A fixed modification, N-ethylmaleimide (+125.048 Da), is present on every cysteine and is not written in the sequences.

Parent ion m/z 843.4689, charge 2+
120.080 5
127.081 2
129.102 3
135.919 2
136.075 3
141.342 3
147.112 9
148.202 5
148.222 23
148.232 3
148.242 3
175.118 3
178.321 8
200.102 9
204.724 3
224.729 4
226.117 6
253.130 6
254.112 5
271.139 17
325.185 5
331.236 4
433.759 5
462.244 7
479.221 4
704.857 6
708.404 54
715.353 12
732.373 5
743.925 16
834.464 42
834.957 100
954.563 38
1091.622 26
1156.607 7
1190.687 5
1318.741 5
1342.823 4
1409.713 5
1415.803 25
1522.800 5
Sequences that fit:
- QAAPGAVHPIVQADAIK: 0.99
Precursor mass error: -1.7 ppm; Bonds covered: 8 of 16; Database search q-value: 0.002
Assigned peaks:
precursor-NH3++: 834.957
y14++: 708.404
precursor-H2O++: 834.464
y9+: 954.563
y10+: 1091.622
y14+: 1415.803
b3+: 271.139
y15++: 743.925
b8-NH3+: 715.353
b2+: 200.102
y1+: 147.112
PGAVH internal: 462.244
APG internal: 226.117
b3-H2O+: 253.130
b15-H2O++: 704.857
b3-NH3+: 254.112
y11+: 1190.687
b16-NH3+: 1522.800
b15-NH3+: 1409.713
y13+: 1318.741
PGAV internal: 325.185
b8+: 732.373
y3+: 331.236
b6-NH3+: 479.221
y1-H2O+: 129.102

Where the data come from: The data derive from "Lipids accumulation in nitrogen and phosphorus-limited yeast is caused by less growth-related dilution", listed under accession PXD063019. The study covers Yarrowia lipolytica and Rhodotorula toruloides. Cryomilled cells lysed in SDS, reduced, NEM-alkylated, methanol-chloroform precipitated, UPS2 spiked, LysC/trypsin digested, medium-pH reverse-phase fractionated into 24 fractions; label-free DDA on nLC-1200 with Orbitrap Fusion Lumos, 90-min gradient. The sample: strain: IFO0880; material: cells; method: label-free data-dependent acquisition, Orbitrap Fusion Lumos. The digesting enzyme was trypsin. Fragment ions were generated by HCD.